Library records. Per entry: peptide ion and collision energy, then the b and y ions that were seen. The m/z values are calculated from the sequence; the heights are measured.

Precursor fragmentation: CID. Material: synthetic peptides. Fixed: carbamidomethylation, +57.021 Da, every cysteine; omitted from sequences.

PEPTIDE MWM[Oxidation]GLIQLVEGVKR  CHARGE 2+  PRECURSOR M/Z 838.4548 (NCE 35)
303.214 [53](y2) 318.127 [158](b2) 459.304 [421](y4) 465.162 [53](b3) 522.184 [105](b4) 588.346 [473](y5) 606.377 [53](y11++) 635.268 [263](b5)
679.895 [421](y12++) 687.415 [421](y6) 748.352 [315](b6) 772.935 [368](y13++) 800.499 [526](y7) 876.411 [105](b7) 928.557 [999](y8) 989.495 [158](b8)
1041.641 [946](y9) 1088.563 [158](b9) 1154.726 [105](y10) 1211.747 [579](y11) 1217.606 [105](b10) 1358.782 [105](y12) 1373.696 [105](b12)

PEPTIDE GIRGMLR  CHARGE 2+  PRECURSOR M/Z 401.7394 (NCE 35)
171.113 [50](b2) 175.119 [290](y1) 288.203 [40](y2) 316.687 [50](y5++) 327.214 [80](b3) 373.229 [50](y6++) 384.235 [999](b4) 419.243 [40](y3)
476.265 [480](y4) 515.276 [150](b5) 628.360 [450](b6)

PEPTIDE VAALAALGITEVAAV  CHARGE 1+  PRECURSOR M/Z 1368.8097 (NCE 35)
610.392 [30](b7) 667.414 [50](b8) 780.498 [120](b9) 881.545 [30](b10) 1010.588 [240](b11) 1109.656 [629](b12) 1180.694 [739](b13) 1251.731 [999](b14)

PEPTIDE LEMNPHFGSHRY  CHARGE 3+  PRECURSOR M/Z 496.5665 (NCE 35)
182.081 [10](y1) 243.134 [100](b2) 383.685 [10](y6++) 452.215 [50](y7++) 475.241 [10](y3) 488.217 [20](b4) 500.741 [20](y8++) 557.763 [60](y9++)
619.295 [20](y5) 623.283 [999](y10++) 653.809 [20](b11++) 687.804 [100](y11++) 766.363 [20](y6)

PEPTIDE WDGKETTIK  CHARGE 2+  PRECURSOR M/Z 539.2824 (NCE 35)
260.197 [77](y2) 302.114 [269](b2) 361.245 [38](y3) 388.729 [692](y7++) 446.243 [269](y8++) 462.292 [230](y4) 591.335 [384](y5) 616.273 [77](b5)
719.430 [77](y6) 776.451 [999](y7) 818.368 [77](b7) 891.478 [269](y8) 931.452 [230](b8)

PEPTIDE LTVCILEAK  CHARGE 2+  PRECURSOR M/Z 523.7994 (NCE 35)
215.139 [210](b2) 218.150 [140](y2) 347.193 [250](y3) 416.733 [490](y7++) 460.277 [160](y4) 467.257 [60](y8++) 474.238 [50](b4) 573.361 [170](y5)
587.322 [50](b5) 700.406 [110](b6) 733.391 [599](y6) 829.449 [90](b7) 832.460 [999](y7) 900.486 [30](b8) 933.507 [130](y8)

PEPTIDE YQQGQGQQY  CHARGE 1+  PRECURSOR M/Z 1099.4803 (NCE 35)
310.140 [10](y2) 420.188 [130](b3) 438.198 [20](y3) 477.209 [60](b4) 495.220 [30](y4) 605.268 [360](b5) 623.278 [100](y5) 662.289 [160](b6)
680.300 [460](y6) 790.348 [959](b7) 808.358 [769](y7) 918.406 [999](b8) 936.417 [80](y8)

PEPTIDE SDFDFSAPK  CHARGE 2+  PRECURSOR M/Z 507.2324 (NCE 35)
203.066 [290](b2) 244.166 [220](y2) 315.203 [110](y3) 350.135 [90](b3) 402.235 [150](y4) 406.203 [260](y7++) 463.716 [50](y8++) 465.162 [100](b4)
549.303 [210](y5) 612.230 [70](b5) 664.330 [370](y6) 699.262 [60](b6) 770.299 [140](b7) 811.398 [999](y7) 867.352 [30](b8) 926.425 [20](y8)